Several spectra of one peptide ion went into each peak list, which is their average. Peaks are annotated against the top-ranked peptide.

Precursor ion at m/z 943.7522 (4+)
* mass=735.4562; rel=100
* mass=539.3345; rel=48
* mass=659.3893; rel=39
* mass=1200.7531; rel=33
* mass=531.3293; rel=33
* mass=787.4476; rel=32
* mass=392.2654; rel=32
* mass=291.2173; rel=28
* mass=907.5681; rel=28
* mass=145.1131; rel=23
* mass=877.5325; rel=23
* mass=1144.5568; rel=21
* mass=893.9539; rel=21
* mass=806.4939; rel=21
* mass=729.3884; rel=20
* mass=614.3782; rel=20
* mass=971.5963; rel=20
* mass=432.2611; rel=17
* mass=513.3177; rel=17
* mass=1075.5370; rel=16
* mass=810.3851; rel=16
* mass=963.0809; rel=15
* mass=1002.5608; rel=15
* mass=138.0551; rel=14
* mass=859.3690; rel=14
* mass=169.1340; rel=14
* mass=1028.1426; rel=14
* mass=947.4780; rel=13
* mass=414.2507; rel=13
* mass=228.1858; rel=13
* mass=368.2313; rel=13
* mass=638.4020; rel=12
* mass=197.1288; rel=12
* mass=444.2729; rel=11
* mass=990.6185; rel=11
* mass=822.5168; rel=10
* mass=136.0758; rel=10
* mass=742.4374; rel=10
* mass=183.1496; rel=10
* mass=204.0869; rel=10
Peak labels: 291.2173 y1; 392.2654 y2; 539.3345 y3; 638.4020 y4; 735.4562 y5; 368.2313 y5++; 806.4939 y6; 877.5325 y7; 990.6185 y8; 1200.7531 y10; 822.5168 y13++; 907.5681 y15++; 971.5963 y16++; 1028.1426 y17++; 432.2611 b3; 531.3293 b4; 659.3893 b5; 787.4476 b6; 947.4780 b7; 1075.5370 b8; 963.0809 y16-NH3++; 414.2507 b3-H2O; 513.3177 b4-H2O; 1144.5568 b9-H3PO4; 169.1340 int(PV-CO); 197.1288 int(PV); 444.2729 int(NGK[+144.1021]); 136.0758 Y immonium; 145.1131 whole tag
Match: [+144.1021]-VSTVQQC[+57.0215]QS[+79.9663]PTNYLQGLNGK[+144.1021]PIIAAPVFTK[+144.1021] (confidence 90%) or [+144.1021]-VSTVQQC[+57.0215]QSPT[+79.9663]NYLQGLNGK[+144.1021]PIIAAPVFTK[+144.1021] (confidence 5%)
Chemical formula: C157[13C]9H272N42[15N]3O50PS
Share of listed intensity explained: 81%
Order not fixed by the main ion series: V1-T3, S9-Y13, G16-L17, N18-K20, P21-I22

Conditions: Sample source (organism): Mus musculus. Fragmentation type: HCD.